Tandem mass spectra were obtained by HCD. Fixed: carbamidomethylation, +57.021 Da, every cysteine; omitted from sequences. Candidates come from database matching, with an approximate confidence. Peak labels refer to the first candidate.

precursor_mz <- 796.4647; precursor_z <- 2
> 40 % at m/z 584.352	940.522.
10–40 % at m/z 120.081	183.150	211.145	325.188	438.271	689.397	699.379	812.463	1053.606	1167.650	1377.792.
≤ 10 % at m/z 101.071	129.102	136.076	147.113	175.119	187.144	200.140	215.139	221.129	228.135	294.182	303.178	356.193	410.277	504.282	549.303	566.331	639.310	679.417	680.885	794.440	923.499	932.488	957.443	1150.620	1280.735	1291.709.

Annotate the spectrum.
imm(Q) 101.071 | y_1 175.119 | int. PL-CO 183.150 | a_2 187.144 | int. LN-CO 200.140 | int. PL 211.145 | b_2 215.139 | int. LN 228.135 | b_3-H2O 294.182 | y_2 303.178 | int. PLN 325.188 | int. NLQ 356.193 | int. PLNL 438.271 | int. PLNLQ 566.331 | y_5 584.352 | int. PLNLQI 679.417 | y_12-NH3^2 680.885 | y_12^2 689.397 | y_6 699.379 | y_7 812.463 | y_8-NH3 923.499 | y_8 940.522 | y_9 1053.606 | y_10-NH3 1150.620 | y_10 1167.650 | y_11 1280.735 | y_12 1377.792

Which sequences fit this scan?
LTPLNLQIDPAIQR
How sure: 0.99

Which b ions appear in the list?
b2.